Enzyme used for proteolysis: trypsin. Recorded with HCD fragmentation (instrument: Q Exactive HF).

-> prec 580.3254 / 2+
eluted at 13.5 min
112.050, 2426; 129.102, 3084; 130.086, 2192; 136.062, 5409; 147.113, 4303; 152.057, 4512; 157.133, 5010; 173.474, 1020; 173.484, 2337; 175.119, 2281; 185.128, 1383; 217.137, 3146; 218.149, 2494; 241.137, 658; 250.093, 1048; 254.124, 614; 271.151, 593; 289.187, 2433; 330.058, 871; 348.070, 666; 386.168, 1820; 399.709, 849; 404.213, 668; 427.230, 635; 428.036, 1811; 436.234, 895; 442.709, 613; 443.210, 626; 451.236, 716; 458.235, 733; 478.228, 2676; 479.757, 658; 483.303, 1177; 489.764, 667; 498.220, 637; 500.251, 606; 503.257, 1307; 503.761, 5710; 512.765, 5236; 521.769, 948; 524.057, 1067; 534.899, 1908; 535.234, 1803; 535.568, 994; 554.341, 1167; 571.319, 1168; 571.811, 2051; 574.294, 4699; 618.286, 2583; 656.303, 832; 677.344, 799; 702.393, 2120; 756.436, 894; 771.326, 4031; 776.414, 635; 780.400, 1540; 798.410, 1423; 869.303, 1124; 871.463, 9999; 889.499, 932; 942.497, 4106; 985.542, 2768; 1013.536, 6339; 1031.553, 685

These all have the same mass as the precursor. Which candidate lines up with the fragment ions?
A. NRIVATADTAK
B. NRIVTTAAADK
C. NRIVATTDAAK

C, sequence NRIVATTDAAK. The b and y ion matches total 10 for A, 9 for B and 15 for C.

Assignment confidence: 0.99
Interpreted peaks:
y1	147.113
y2	218.149
y3	289.187
y4	404.213
y7	677.344
y8	776.414
y9	889.499
b2	271.151
b4	483.303
b5	554.341
b7	756.436
b8	871.463
b8++	436.234
b9	942.497
b10	1013.536
y1-H2O	129.102
y1-NH3	130.086
b2-NH3	254.124
b8-H2O++	427.230
a10	985.542
precursor-H2O++	571.319
precursor-NH3++	571.811